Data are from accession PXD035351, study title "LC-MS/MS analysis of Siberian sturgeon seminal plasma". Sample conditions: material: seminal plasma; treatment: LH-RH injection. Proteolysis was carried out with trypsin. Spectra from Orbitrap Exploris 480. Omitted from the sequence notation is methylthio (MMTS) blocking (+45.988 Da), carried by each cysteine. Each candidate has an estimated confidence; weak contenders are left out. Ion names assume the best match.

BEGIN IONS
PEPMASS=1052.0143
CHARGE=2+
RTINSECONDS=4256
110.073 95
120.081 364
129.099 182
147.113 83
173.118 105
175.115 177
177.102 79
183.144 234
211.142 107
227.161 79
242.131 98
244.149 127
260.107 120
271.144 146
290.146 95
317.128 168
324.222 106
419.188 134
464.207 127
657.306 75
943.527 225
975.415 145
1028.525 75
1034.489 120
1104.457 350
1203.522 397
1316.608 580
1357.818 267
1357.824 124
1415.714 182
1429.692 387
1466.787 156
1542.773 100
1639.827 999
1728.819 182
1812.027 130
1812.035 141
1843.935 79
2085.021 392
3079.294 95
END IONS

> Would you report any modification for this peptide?
Modifications to report: none.

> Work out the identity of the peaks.
m/z 290.146: y(2)+ +DR
m/z 975.415: y(8)+
m/z 1104.457: y(9)+ +E
m/z 1203.522: y(10)+ +V
m/z 1316.608: y(11)+ +L
m/z 1429.692: y(12)+ +I
m/z 1542.773: y(13)+ +I
m/z 1639.827: y(14)+ +P
m/z 1843.935: y(16)+ +GF
m/z 260.107: b(2)+ +QM
m/z 317.128: b(3)+ +G
m/z 657.306: b(6)-NH3+
m/z 211.142: int. PI
m/z 120.081: immonium F

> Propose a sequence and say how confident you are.
QMGFPIILVEQEQQGDDR
Conf.: 99%

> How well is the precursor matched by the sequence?
The calculated m/z comes out at 1052.0124, for an error of +1.8 ppm.